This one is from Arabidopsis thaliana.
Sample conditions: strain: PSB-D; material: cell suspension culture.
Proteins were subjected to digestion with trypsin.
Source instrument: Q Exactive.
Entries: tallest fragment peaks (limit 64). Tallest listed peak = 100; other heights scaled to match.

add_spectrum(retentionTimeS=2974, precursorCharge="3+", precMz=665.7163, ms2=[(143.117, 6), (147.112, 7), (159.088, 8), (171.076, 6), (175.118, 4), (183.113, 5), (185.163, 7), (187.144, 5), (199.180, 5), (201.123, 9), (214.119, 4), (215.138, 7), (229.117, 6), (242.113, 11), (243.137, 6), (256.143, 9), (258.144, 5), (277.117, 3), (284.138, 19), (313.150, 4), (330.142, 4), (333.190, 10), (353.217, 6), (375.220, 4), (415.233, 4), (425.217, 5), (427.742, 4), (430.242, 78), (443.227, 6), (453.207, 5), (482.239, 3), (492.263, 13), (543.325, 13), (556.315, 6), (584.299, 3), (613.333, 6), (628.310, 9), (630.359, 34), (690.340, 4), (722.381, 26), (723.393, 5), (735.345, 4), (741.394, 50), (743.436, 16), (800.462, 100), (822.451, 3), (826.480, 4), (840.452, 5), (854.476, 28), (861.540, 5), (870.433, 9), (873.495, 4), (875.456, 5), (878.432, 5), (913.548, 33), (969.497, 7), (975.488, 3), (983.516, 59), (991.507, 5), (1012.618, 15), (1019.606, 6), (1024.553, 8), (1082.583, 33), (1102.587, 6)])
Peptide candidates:
- IPMTLGQIEVLGISLPWK (almost certain, 99%)
Modified residues: none
Calculated mass: 1994.1275 Da
Mass error: -0.2 ppm
Cleavages seen: 14 of 17
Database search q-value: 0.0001
Neutral mass: 1994.127 Da
Order not fixed by the main ion series: I1-T4
What each peak is: y(1) at 147.11, y(2) at 333.19, y(3) at 430.24, y(4) at 543.33, y(5) at 630.36, y(6) at 743.44, y(7) at 800.46, y(8) at 913.55, y(9) at 1012.62, b(4) at 443.23, b(5) at 556.32, b(6) at 613.33, b(7) at 741.39, b(8) at 854.48, b(9) at 983.52, b(10) at 1082.58, b(4)-H2O at 425.22, a(4) at 415.23, a(8) at 826.48, int. IS-H2O at 183.11, int. TL-CO at 187.14, int. IS at 201.12, int. TL at 215.14, int. EV at 229.12, int. PW-CO at 256.14, int. GIS at 258.14, int. PW at 284.14, int. PMTLGQ at 628.31